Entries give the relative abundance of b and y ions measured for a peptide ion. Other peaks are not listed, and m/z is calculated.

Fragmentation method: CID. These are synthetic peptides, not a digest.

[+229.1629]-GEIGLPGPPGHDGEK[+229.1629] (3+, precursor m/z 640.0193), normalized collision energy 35
376.276 80 y1
407.716 80 y5++
416.234 40 b2
436.227 10 y6++
484.754 70 y7++
505.318 30 y2
529.318 40 b3
533.280 969 y8++
561.791 50 y9++
562.340 360 y3
586.340 260 b4
610.317 999 y10++
621.346 150 b11++
666.859 20 y11++
677.367 250 y4
678.859 160 b12++
695.370 20 y12++
699.424 829 b5
707.370 20 b13++
751.912 30 y13++
771.891 50 b14++
796.477 20 b6
814.426 80 y5
853.498 430 b7
871.447 90 y6
950.551 30 b8
968.500 260 y7
1065.553 40 y8
1104.625 40 b10
1122.574 30 y9
1219.627 20 y10

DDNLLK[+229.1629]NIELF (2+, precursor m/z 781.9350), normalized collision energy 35
345.104 80 b3
458.188 40 b4
464.769 80 b6++
521.790 190 b7++
571.272 20 b5
578.332 250 b8++
635.340 30 y5
642.854 999 b9++
699.396 689 b10++
928.530 40 b6
992.598 60 y6
1042.573 20 b7
1105.682 40 y7
1155.657 30 b8
1218.766 50 y8
1284.700 20 b9

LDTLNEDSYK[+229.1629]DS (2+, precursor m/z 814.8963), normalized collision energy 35
330.166 152 b3
443.250 677 b4
472.232 102 y6++
536.753 17 y7++
557.293 271 b5
578.335 999 y3
593.775 68 y8++
650.317 68 y9++
686.336 372 b6
700.841 17 y10++
704.862 119 b10++
741.398 525 y4
758.354 152 y11++
801.362 288 b7
828.430 491 y5
888.395 68 b8
943.457 847 y6
1051.458 119 b9
1072.500 305 y7
1186.542 372 y8
1299.627 34 y9
1400.674 51 y10

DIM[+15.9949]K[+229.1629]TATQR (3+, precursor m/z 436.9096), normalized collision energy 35
175.119 120 y1
202.616 30 y3++
229.118 140 b2
288.659 30 y5++
303.178 60 y2
367.209 609 b4++
376.154 140 b3
404.225 999 y3
417.733 579 b5++
453.252 829 b6++
467.288 250 y6++
475.262 310 y4
503.776 50 b7++
540.805 500 y7++
567.805 70 b8++
576.310 350 y5

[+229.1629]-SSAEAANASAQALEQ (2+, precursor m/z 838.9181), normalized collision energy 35
276.119 78 y2
389.203 94 y3
404.234 16 b2
460.240 125 y4
475.271 62 b3
588.299 187 y5
604.314 140 b4
659.336 156 y6
675.351 172 b5
746.388 765 b6
817.405 156 y8
860.431 250 b7
931.448 999 y9
1002.485 109 y10
1018.500 250 b9
1073.522 94 y11
1089.537 406 b10
1202.565 47 y12
1217.596 328 b11
1288.633 234 b12
1360.634 16 y14
1401.717 453 b13
1530.760 125 b14

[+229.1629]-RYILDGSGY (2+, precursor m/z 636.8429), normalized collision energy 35
239.103 10 y2
386.271 10 b1
388.255 30 b4++
445.768 999 b5++
474.279 20 b6++
517.795 40 b7++
546.306 110 b8++
549.335 10 b2
662.419 10 b3
775.503 20 b4
890.530 20 b5

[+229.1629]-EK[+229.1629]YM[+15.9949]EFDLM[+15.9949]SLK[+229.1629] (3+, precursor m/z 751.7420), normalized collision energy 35
376.276 69 y1
489.360 69 y2
576.392 103 y3
578.310 34 b5++
651.844 69 b6++
709.357 999 b7++
723.427 69 y4
765.899 103 b8++
836.511 103 y5
839.417 69 b9++
882.933 34 b10++

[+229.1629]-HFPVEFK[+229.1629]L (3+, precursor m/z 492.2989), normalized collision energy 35
257.652 30 b2++
306.179 242 b3++
318.718 30 y3++
355.713 726 b4++
367.229 121 b1
383.239 30 y4++
420.234 999 b5++
481.300 242 y6++
514.298 575 b2
554.834 91 y7++
636.428 393 y3
672.397 61 b7++
710.419 121 b4
765.471 393 y4
839.461 61 b5
864.539 30 y5